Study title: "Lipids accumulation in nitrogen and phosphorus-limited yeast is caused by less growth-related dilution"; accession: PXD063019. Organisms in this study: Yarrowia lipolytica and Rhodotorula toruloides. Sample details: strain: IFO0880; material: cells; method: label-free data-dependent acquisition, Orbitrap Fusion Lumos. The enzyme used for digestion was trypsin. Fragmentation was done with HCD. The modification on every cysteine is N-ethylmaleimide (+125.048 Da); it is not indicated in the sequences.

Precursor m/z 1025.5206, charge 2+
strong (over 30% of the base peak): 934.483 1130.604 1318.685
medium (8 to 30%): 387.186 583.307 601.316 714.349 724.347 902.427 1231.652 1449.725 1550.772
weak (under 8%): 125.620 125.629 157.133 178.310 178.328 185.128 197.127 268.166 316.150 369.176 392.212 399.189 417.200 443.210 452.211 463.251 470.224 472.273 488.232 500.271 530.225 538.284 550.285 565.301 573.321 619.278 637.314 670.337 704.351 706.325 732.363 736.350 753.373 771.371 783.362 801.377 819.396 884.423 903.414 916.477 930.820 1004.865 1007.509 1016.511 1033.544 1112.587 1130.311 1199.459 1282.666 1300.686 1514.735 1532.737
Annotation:
- 157.13: a2
- 185.13: b2
- 197.13: internal-PV
- 316.15: internal-LSD
- 369.18: b4-H2O
- 387.19: b4
- 392.21: y4
- 417.20: internal-SDLT
- 463.25: y5
- 472.27: a5
- 500.27: b5
- 550.29: y6
- 573.32: a6
- 583.31: b6-H2O
- 601.32: b6
- 637.31: y7
- 714.35: b7-H2O
- 724.35: y8
- 732.36: b7
- 801.38: b8-H2O
- 819.40: b8
- 902.43: b9-H2O
- 916.48: y10-H2O
- 934.48: y10
- 1016.51: prec-H2O++
- 1033.54: y11
- 1112.59: y12-H2O
- 1130.60: y12
- 1231.65: y13
- 1318.69: y14
- 1449.73: y15
- 1550.77: y16
Candidates:
1) ALSDLTMSTPVPLSSSATSGK | confident
PTMs: none
Theoretical neutral mass: 2049.0300 Da
Mass error: -1.6 ppm
Share of listed intensity explained: 81%
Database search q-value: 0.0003